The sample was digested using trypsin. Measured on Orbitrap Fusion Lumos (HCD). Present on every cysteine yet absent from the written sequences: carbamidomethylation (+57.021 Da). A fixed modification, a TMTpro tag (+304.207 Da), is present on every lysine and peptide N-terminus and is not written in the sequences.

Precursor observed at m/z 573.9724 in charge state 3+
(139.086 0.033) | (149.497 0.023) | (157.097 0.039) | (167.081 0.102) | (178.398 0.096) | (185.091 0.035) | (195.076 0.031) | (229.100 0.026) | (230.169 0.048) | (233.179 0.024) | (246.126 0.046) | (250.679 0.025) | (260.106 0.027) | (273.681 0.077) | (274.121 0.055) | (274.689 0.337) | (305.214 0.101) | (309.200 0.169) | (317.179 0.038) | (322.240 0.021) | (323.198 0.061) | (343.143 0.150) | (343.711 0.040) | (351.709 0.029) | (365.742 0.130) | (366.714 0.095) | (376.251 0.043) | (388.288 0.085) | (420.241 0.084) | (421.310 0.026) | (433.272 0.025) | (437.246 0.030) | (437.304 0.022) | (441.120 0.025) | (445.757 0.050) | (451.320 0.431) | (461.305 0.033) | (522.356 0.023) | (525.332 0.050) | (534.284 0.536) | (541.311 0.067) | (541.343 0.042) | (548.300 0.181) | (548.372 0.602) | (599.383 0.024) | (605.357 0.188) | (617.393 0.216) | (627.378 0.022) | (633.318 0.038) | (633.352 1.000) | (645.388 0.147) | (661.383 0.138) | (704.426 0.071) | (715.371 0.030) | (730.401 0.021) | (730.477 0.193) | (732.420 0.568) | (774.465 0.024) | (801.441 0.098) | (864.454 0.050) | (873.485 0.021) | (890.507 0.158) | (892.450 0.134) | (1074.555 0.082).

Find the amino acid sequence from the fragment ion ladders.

The neutral mass is 1718.895 Da for the 3+ precursor at m/z 573.9724.

y series, read from the C-terminus, starting from water plus a proton (19.018):
y1 451.320: +432.302 = K(+304.21)
y2 548.372: +97.052 = P
y3 715.371: +166.999 = S(+79.97)
From the last y ion to the intact peptide (MH+): 1004.53 = an unread stretch

Series: b; read from: N-terminus; start: a proton (1.007):
b1 420.241: +419.234 = D with the terminal +304.21
b2 534.284: +114.043 = N
b3 633.352: +99.068 = V
b4 732.420: +99.068 = V
b5 892.450: +160.030 = C(+57.02)

Across the two ladders, b 892.450 to the complement of y 715.371: 113.09 = L/I

DNVVCLS[Phospho]PK is the matched peptide, and its calculated mass is 1718.892 Da. These steps cannot tell L from I.

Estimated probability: 0.99
Peak identities: 246.13 [int. CL-CO] | 260.11 [int. VC] | 274.12 [int. CL] | 274.69 [y2^2+] | 305.21 [intact tag] | 309.20 [y3-H3PO4^2+] | 365.74 [y4-H3PO4^2+] | 420.24 [b1] | 441.12 [int. CLS[Phospho]] | 445.76 [y5-H3PO4^2+] | 451.32 [y1] | 534.28 [b2] | 541.31 [prec-H3PO4^3+] | 548.37 [y2] | 605.36 [a3] | 617.39 [y3-H3PO4] | 633.35 [b3] | 704.43 [a4] | 715.37 [y3] | 730.48 [y4-H3PO4] | 732.42 [b4] | 864.45 [a5] | 890.51 [y5-H3PO4] | 892.45 [b5] | 1074.56 [b7-H3PO4]